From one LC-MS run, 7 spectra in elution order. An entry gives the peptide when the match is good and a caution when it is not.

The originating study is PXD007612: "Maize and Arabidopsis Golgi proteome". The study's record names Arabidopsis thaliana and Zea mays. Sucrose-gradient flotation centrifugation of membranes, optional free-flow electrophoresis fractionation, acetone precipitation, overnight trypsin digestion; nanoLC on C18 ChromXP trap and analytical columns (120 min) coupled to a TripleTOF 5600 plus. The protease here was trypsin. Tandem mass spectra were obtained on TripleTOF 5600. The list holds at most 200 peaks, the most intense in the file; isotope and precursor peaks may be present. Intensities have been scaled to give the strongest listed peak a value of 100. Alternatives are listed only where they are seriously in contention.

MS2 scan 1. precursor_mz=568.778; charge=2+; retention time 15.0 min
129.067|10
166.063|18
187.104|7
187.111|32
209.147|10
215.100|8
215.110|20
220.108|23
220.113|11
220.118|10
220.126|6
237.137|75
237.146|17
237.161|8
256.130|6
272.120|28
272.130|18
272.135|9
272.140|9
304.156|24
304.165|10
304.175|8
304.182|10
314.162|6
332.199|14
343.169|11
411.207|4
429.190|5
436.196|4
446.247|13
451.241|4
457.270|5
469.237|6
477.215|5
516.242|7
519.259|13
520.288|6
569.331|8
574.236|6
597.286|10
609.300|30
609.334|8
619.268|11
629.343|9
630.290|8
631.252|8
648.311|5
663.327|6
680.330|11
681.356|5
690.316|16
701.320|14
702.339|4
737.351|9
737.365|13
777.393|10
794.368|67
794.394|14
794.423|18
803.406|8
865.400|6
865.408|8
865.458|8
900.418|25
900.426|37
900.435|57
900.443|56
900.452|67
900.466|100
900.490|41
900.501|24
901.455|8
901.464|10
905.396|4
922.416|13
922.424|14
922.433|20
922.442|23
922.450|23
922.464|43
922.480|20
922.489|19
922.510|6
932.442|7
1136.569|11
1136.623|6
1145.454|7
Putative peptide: DVGAGGAYNNAK - very likely
Interpreted peaks: 187.104 (a2) | 215.100 (b2) | 272.120 (b3) | 332.199 (y3) | 343.169 (b4) | 446.247 (y4) | 609.300 (y5) | 663.327 (y6-17) | 680.330 (y6) | 737.365 (y7) | 794.368 (y8) | 865.408 (y9) | 905.396 (y10-17) | 922.442 (y10)

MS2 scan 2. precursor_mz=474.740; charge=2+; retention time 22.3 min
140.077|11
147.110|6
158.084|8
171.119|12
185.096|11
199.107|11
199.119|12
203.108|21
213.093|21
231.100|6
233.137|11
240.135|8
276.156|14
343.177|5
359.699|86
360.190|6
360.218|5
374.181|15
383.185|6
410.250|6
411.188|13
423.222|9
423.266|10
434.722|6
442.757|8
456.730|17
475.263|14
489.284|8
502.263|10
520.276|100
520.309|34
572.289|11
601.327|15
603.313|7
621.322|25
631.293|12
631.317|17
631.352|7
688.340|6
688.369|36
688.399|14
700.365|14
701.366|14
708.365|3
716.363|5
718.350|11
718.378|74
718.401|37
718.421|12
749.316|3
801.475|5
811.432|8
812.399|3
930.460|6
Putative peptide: ETPTPFEK - very likely
Interpreted peaks: 147.110 (y1) | 199.107 (TP internal) | 203.108 (a2) | 231.100 (b2) | 276.156 (y2) | 359.699 (y6^2) | 411.188 (b4-18) | 423.222 (y3) | 502.263 (y4-18) | 520.276 (y4) | 603.313 (y5-18) | 621.322 (y5) | 700.365 (y6-18) | 718.378 (y6)

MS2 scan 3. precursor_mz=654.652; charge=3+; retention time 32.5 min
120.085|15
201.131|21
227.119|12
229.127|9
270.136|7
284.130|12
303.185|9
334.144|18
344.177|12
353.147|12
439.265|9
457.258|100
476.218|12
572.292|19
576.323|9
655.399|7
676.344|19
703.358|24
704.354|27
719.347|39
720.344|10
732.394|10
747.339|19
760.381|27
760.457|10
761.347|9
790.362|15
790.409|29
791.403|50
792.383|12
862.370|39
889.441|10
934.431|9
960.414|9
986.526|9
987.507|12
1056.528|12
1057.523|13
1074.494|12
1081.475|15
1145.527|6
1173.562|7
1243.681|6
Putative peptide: FRGDVQGPESVAFDPQGR - very likely
Interpreted peaks: 120.085 (a1) | 229.127 (y4^2) | 334.144 (AFD internal) | 344.177 (b3-17) | 457.258 (y4) | 476.218 (b4) | 572.292 (y5) | 703.358 (b6) | 719.347 (y6) | 720.344 (y6 isotope) | 760.381 (b7) | 790.362 (y7) | 792.383 (y15-18^2) | 889.441 (y8)

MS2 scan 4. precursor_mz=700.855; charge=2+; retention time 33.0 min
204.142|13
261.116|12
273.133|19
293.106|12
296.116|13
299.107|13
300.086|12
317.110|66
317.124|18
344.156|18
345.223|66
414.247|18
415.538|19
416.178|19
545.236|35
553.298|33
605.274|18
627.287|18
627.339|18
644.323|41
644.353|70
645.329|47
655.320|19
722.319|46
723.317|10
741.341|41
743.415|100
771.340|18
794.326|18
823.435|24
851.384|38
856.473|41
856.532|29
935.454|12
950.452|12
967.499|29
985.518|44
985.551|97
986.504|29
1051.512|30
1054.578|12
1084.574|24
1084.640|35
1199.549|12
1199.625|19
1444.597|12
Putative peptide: SNDVEIVPSDGLR - very likely
Interpreted peaks: 299.107 (b3-18) | 300.086 (b3-17) | 317.110 (b3) | 345.223 (y3) | 416.178 (b4) | 545.236 (b5) | 627.287 (y6-17) | 644.323 (y6) | 743.415 (y7) | 856.473 (y8) | 967.499 (y9-18) | 985.518 (y9) | 1084.574 (y10) | 1199.625 (y11)

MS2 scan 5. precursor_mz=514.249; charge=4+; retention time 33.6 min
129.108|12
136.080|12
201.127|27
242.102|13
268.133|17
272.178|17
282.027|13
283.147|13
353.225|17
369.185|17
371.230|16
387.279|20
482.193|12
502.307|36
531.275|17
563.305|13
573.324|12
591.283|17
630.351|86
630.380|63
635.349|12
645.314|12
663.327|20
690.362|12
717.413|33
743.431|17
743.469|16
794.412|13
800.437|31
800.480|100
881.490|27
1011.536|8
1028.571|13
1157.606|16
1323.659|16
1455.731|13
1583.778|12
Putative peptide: no peptide assigned

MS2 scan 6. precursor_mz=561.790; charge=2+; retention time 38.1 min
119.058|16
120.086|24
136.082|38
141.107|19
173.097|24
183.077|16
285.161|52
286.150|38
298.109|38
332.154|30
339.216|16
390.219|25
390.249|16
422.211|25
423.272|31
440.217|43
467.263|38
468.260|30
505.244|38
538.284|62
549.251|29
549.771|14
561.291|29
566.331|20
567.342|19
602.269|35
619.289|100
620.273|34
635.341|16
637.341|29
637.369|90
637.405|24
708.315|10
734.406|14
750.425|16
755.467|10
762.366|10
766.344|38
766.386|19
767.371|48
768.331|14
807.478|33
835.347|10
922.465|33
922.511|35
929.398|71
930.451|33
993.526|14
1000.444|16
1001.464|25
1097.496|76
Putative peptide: EADGIVDYLK - very likely
Interpreted peaks: 173.097 (a2) | 183.077 (b2-18) | 298.109 (b3-18) | 423.272 (y3) | 538.284 (y4) | 637.369 (y5) | 750.425 (y6) | 807.478 (y7) | 922.465 (y8) | 993.526 (y9)

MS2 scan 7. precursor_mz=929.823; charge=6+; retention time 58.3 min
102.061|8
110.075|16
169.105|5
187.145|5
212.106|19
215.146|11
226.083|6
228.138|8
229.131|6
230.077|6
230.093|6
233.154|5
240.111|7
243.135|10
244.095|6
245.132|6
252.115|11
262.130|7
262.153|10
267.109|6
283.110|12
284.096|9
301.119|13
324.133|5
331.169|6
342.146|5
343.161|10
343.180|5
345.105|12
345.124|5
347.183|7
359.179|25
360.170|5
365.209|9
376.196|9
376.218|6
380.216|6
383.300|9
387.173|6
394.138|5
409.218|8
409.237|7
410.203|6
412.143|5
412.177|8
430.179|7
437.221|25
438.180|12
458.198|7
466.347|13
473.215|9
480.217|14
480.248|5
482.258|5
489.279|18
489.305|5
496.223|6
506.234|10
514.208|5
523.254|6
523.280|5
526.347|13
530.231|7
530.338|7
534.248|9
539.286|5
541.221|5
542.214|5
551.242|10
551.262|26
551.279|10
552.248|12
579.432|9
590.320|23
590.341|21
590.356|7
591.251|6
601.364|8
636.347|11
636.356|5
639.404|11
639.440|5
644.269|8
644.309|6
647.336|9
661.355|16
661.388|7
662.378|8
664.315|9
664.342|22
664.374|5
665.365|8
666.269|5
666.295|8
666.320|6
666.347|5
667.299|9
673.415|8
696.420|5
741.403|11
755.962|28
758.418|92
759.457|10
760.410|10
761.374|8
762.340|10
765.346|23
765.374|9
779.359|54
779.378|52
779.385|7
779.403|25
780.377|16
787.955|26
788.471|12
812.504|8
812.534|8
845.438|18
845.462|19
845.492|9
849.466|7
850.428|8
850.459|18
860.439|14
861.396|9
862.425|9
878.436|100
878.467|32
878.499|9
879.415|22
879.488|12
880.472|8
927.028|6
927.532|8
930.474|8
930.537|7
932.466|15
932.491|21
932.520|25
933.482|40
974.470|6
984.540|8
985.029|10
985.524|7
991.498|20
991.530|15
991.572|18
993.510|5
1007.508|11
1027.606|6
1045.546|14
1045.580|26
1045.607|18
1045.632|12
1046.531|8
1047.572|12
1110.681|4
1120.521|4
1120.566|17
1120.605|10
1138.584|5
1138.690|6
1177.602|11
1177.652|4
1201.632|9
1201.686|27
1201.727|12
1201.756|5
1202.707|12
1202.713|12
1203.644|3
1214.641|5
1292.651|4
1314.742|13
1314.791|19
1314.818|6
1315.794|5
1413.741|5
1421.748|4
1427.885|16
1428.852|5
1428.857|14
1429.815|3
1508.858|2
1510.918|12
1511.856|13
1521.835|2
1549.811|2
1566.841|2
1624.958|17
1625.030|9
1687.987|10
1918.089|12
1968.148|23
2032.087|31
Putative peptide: none found